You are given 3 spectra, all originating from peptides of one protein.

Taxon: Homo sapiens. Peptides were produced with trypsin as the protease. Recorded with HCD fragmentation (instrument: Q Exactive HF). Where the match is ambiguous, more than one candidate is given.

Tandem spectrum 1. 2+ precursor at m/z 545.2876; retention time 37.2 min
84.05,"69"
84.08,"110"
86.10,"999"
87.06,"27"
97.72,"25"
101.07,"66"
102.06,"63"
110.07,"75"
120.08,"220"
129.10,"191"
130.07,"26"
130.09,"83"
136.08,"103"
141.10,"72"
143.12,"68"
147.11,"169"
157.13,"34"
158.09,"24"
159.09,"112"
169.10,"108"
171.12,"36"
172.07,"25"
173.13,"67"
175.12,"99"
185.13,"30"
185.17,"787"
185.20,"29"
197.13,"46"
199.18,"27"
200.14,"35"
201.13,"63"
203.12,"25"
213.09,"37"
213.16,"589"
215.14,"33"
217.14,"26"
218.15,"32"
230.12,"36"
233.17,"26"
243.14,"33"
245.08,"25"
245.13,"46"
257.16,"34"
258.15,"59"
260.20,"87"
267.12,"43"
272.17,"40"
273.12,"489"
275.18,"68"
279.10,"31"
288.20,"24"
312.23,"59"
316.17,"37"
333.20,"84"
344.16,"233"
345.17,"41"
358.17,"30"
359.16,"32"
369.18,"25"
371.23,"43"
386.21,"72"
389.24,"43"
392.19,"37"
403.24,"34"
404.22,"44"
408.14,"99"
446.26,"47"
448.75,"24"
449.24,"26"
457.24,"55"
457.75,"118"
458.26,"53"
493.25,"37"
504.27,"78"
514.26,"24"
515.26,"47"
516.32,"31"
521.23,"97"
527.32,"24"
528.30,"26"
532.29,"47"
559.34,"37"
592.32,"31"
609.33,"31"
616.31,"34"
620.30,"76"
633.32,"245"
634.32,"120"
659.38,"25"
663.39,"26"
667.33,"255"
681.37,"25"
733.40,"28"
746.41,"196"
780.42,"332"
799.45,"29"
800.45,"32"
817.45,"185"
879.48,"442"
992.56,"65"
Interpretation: (+27.99)-FPALTQEQK [0.85]
Identified fragments: 84.05 imm. E-H2O | 84.08 imm. K-NH3 | 86.10 imm. L/I | 101.07 imm. Q | 102.06 imm. E | 120.08 imm. F | 129.10 y1-H2O | 130.09 y1-NH3 | 147.11 y1 | 245.13 a2 | 257.16 y2-H2O | 273.12 b2 | 275.18 y2 | 316.17 a3 | 344.16 b3 | 386.21 y3-H2O | 404.22 y3 | 448.75 y8-H2O++ | 449.24 y8-NH3++ | 457.24 b4 | 457.75 y8++ | 514.26 y4-H2O | 616.31 y5-NH3 | 633.32 y5 | 746.41 y6 | 799.45 y7-H2O | 817.45 y7

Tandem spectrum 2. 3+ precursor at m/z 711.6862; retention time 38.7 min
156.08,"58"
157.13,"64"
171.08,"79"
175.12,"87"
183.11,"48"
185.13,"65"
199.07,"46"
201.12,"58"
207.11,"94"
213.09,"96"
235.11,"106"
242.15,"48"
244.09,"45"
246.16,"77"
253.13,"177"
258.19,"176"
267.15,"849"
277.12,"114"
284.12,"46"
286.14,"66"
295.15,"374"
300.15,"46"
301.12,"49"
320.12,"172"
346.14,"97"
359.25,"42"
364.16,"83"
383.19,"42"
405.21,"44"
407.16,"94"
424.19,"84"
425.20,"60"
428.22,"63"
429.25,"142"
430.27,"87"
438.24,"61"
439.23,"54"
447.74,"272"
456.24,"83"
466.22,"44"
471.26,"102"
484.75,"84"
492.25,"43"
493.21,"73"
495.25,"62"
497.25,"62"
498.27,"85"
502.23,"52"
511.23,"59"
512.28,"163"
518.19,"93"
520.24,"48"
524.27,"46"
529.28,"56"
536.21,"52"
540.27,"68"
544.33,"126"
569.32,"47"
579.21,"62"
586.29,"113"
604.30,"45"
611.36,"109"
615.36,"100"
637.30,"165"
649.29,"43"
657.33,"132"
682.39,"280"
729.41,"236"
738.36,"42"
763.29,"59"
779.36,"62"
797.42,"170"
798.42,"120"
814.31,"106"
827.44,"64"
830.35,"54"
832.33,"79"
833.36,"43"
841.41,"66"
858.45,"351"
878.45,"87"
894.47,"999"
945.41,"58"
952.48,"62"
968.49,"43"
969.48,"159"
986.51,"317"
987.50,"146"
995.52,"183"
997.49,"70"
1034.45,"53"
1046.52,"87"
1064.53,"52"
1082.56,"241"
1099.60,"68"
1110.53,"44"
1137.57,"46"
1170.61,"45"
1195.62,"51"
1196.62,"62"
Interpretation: IADQC(+47.98)PSSLAIQENANALAR [0.85]
Identified fragments: 157.13 a2 | 175.12 y1 | 185.13 b2 | 246.16 y2 | 359.25 y3 | 428.22 b4 | 484.75 y9-H2O++ | 544.33 y5 | 579.21 b5 | 615.36 y6 | 729.41 y7 | 763.29 b7 | 832.33 b8-H2O | 841.41 y8-NH3 | 858.45 y8 | 945.41 b9-H2O | 968.49 y9-H2O | 969.48 y9-NH3 | 986.51 y9 | 1034.45 b10 | 1082.56 y10-NH3 | 1099.60 y10 | 1170.61 y11

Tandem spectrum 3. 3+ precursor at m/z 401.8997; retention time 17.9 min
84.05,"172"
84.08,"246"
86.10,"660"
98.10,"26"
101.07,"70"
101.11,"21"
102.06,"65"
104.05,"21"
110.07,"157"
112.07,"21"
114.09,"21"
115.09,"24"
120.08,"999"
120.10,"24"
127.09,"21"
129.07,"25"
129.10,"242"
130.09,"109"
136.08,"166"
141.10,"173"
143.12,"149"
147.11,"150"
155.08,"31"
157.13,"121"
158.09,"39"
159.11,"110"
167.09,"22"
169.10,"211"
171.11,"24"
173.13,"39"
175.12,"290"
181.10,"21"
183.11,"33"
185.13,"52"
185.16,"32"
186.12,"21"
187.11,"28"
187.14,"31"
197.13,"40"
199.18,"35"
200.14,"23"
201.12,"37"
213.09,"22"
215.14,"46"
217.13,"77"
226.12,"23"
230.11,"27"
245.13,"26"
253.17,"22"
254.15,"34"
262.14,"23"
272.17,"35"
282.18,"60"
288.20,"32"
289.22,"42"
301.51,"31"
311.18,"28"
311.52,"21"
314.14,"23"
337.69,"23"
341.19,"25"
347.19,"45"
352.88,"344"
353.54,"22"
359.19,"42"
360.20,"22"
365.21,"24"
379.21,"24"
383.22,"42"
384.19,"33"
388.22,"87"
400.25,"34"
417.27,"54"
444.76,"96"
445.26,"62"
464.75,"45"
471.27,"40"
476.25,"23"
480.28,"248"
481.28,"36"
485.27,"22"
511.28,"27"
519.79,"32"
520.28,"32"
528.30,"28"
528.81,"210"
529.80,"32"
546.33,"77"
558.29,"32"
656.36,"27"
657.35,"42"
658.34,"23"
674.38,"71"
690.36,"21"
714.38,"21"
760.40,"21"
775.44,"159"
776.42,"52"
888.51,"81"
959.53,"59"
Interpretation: FPALTQEQK(+14.02)K [0.90]
Identified fragments: 84.05 imm. E-H2O | 84.08 imm. K-NH3 | 86.10 imm. L/I | 101.07 imm. Q | 101.11 imm. K | 102.06 imm. E | 120.08 imm. F | 129.10 y1-H2O | 130.09 y1-NH3 | 141.10 PA-CO internal | 147.11 y1 | 157.13 AL-CO internal | 169.10 PA internal | 185.13 AL internal | 217.13 a2 | 230.11 TQ internal | 245.13 b2 | 289.22 y2 | 337.69 y5++ | 352.88 y9+++ | 379.21 y6-H2O++ | 388.22 y6++ | 417.27 y3 | 444.76 y7++ | 471.27 y8-H2O++ | 480.28 y8++ | 519.79 y9-H2O++ | 520.28 b9-H2O++ | 528.30 y4-H2O | 528.81 y9++ | 546.33 y4 | 656.36 y5-H2O | 657.35 y5-NH3 | 674.38 y5 | 775.44 y6 | 888.51 y7

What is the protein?
Fructose-bisphosphate aldolase B (ALDOB, P05062).

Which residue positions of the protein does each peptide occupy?
FPALTQEQK (5-13), FPALTQEQKK (5-14), IADQCPSSLAIQENANALAR (154-173).

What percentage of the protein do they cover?
30 out of 364 residues (8%).